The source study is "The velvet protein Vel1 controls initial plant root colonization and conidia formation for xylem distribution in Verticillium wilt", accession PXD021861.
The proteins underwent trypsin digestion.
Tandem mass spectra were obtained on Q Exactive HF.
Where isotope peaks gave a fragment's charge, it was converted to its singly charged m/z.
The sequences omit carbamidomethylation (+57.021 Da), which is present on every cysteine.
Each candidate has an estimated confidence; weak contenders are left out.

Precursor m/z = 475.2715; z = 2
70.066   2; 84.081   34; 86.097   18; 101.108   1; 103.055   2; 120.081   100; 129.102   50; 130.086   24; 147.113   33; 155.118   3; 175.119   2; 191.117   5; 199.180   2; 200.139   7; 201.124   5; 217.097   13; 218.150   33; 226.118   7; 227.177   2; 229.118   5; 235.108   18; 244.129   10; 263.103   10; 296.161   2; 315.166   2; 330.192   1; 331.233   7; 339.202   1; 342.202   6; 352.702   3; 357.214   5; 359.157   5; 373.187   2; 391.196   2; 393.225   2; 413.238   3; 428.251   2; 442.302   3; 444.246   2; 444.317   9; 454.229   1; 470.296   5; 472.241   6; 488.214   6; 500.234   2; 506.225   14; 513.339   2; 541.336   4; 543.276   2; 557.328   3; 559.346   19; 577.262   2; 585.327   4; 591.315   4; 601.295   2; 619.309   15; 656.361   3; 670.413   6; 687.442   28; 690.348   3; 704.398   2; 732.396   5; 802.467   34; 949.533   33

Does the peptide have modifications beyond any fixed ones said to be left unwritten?
No modifications to list.

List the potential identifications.
  FDKDLIAK 0.99

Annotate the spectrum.
147.113 y1+, 218.150 y2+, 331.233 y3+, 444.317 y4+, 559.346 y5+, 687.442 y6+, 802.467 y7+, 263.103 b2+, 391.196 b3+, 506.225 b4+, 619.309 b5+, 732.396 b6+, 129.102 y1-H2O+, 130.086 y1-NH3+, 200.139 y2-H2O+, 201.124 y2-NH3+, 541.336 y5-H2O+, 670.413 y6-NH3+, 393.225 y7-NH3++, 373.187 b3-H2O+, 488.214 b4-H2O+, 601.295 b5-H2O+, 235.108 a2+, 591.315 a5+, 704.398 a6+, 949.533 prec+, 199.180 int(LI-CO), 227.177 int(LI), 229.118 int(DL), 244.129 int(DK), 342.202 int(DLI), 357.214 int(KDL), 359.157 int(DKD), 413.238 int(DLIA), 470.296 int(KDLI), 472.241 int(DKDL), 84.081 imm K-NH3, 86.097 imm L/I, 101.108 imm K, 120.081 imm F

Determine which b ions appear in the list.
b2, b3, b4, b5 and b6.

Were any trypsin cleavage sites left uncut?
1: after K3.

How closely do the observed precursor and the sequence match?
Taking 475.2713 as the calculated m/z, the error equals +0.4 ppm.

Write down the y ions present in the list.
y1, y2, y3, y4, y5, y6 and y7.